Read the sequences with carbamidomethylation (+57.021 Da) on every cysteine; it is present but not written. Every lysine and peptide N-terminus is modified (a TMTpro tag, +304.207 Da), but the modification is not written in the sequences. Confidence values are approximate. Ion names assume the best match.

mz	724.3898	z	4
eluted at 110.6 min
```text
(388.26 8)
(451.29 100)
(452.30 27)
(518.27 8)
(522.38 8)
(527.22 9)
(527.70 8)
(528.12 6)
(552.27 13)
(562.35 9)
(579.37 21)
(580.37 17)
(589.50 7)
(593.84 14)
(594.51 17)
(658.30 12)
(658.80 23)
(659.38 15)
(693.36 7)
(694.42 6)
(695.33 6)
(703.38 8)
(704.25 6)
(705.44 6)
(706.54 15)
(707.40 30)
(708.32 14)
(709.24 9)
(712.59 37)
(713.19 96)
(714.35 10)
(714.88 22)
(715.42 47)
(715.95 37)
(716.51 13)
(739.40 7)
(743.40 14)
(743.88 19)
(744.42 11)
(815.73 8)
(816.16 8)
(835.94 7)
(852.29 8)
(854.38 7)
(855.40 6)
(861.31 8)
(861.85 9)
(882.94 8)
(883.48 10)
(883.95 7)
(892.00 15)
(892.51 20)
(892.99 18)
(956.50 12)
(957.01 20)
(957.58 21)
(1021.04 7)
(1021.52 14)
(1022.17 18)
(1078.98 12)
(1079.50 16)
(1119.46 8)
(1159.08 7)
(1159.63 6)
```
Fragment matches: y1 (451.29) | y2 (579.37) | y3 (739.40) | y4 (854.38) | b5 (861.31) | b8^2 (593.84) | b9^2 (658.30) | b10^2 (715.42) | b11^2 (743.88) | b14^2 (892.51) | b15^2 (957.01) | b16^2 (1021.52) | b17^2 (1078.98) | y2-NH3 (562.35) | y1+i (452.30)
Peptide candidates:
1. LGRDDVLLELGPSIEEDCQK [very high, 99%]
Mods: only the fixed ones; Chemical formula: C112[13C]14H210N28[15N]4O42S; Error: -1.8 ppm; Explained intensity: 33%; Backbone bonds with an ion: 11 of 19; From protein: Myeloid differentiation primary response protein MyD88 (MYD88, Q99836); Protein's organism: Homo sapiens; Precursor neutral mass: 2893.530 Da; Residues whose order the peaks leave open: L1-D5, V6-L8, P12-I14

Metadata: Organism(s): Homo sapiens. Sample conditions: strain: Ramos; material: cells; extract: streptavidin enrichment of probe-labelled proteins (protein-directed ABPP); method: TMT multiplex, MS3, Orbitrap; multiplexed conditions: DMSO or competitors FWG-1A, FWG-1B, FWG-2A, FWG-2B (50 µM, 3 h) followed by alkyne probes FWG-3A, FWG-3B, FWG-4A, FWG-4B (10 µM, 1 h); fraction: 06. The proteins had been digested by trypsin. Fragmentation was done with CID. Fragment tolerance: 0.5 m/z.